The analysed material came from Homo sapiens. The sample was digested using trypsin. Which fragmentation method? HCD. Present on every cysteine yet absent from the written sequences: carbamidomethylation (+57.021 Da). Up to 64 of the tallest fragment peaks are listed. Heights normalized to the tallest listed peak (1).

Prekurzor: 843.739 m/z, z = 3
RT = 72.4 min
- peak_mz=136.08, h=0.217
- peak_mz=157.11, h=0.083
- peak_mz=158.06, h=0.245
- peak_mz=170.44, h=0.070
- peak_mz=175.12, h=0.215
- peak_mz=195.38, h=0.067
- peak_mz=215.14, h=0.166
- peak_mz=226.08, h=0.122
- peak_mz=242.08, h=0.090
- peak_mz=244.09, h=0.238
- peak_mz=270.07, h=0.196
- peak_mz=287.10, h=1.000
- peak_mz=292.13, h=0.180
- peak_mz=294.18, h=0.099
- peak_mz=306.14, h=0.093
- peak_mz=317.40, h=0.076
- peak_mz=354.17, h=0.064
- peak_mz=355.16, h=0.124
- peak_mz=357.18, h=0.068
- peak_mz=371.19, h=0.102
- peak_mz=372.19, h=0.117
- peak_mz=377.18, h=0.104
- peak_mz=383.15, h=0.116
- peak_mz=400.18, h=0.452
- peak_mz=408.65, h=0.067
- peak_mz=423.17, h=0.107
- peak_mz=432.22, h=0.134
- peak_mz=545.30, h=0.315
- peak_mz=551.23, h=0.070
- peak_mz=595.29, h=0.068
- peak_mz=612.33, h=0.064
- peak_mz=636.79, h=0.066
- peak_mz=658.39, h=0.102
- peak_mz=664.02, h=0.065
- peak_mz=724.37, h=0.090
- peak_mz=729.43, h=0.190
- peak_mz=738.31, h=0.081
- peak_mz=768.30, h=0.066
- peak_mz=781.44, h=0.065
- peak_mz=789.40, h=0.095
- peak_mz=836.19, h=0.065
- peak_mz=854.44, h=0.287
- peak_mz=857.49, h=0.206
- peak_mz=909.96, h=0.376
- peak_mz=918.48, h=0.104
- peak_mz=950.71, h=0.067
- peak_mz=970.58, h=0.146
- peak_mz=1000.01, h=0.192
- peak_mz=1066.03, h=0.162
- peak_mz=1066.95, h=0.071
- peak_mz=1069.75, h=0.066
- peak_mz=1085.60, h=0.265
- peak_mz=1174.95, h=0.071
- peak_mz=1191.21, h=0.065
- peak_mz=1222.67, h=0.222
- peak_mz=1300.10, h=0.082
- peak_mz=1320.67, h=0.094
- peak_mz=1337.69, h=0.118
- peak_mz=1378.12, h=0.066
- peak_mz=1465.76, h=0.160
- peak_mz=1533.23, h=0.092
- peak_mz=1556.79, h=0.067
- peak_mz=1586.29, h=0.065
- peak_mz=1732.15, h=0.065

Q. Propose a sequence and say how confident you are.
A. {"(+43.01)-NELMYQLEQDHDLQAILQER": "99%"}

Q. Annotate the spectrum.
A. 287.10: b2; 400.18: b3; 909.96: y15-NH3++; 545.30: y4; 854.44: y14++; 1085.60: y9; 158.06: b1; 244.09: internal QD; 1222.67: y10; 136.08: Y immonium; 175.12: y1; 857.49: y7; 270.07: b2-NH3; 1000.01: y16++; 729.43: y6; 292.13: internal YQ; 1465.76: y12; 970.58: y8; 432.22: y3; 1337.69: y11; 372.19: a3; 383.15: b3-NH3; 423.17: internal MYQ; 918.48: y15++; 371.19: internal QLE; 658.39: y5; 789.40: y13-NH3++; 1320.67: y11-NH3; 724.37: y12-H2O++; 157.11: y1-H2O; 357.18: internal DLQ